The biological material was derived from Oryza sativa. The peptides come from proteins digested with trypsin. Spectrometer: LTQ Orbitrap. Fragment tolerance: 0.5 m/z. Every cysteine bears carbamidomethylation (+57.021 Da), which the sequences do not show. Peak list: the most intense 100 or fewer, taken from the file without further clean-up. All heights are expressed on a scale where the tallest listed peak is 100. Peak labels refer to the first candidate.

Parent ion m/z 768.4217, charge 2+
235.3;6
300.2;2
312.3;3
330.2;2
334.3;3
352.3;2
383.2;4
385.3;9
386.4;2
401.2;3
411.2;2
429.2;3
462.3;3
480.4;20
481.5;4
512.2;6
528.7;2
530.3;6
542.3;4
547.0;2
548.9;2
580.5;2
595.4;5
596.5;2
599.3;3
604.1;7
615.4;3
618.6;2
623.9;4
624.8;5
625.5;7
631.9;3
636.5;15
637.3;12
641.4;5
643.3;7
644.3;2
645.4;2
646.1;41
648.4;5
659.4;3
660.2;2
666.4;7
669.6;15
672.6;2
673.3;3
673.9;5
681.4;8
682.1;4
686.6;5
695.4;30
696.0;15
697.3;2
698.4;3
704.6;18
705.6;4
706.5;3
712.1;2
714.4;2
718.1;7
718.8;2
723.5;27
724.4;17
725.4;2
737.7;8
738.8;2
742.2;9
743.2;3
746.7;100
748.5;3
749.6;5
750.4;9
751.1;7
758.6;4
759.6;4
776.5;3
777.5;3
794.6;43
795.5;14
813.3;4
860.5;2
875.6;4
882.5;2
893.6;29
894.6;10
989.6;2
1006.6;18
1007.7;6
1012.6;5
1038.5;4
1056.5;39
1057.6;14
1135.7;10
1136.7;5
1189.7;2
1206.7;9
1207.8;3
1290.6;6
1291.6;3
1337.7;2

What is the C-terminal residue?
Lysine [K].

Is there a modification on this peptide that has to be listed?
No, there is none to report.

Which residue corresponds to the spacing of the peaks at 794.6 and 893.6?
Delta = 99.0; match: valine (V) (residue mass 99.1).

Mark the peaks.
m/z 330.2: b3
m/z 401.2: b4
m/z 462.3: y4-H2O
m/z 480.4: y4
m/z 481.5: y4 isotope
m/z 512.2: b5-H2O
m/z 530.3: b5
m/z 615.4: a6
m/z 636.5: y5
m/z 643.3: b6
m/z 644.3: b6 isotope
m/z 646.1: b12 2+
m/z 669.6: y12 2+
m/z 695.4: b13 2+
m/z 714.4: a7
m/z 723.5: y6
m/z 776.5: y7-H2O
m/z 794.6: y7
m/z 795.5: y7 isotope
m/z 875.6: y8-H2O
m/z 882.5: b9-H2O
m/z 893.6: y8
m/z 894.6: y8 isotope
m/z 989.6: y9-NH3
m/z 1006.6: y9
m/z 1007.7: y9 isotope
m/z 1056.5: b10
m/z 1057.6: b10 isotope
m/z 1135.7: y10
m/z 1189.7: y11-NH3
m/z 1206.7: y11
m/z 1207.8: y11 isotope
m/z 1290.6: b12
m/z 1291.6: b12 isotope
m/z 1337.7: y12

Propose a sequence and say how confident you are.
TPMAELVASRPHVK
Confidence in the match: secure, 99%
Other candidates: none in contention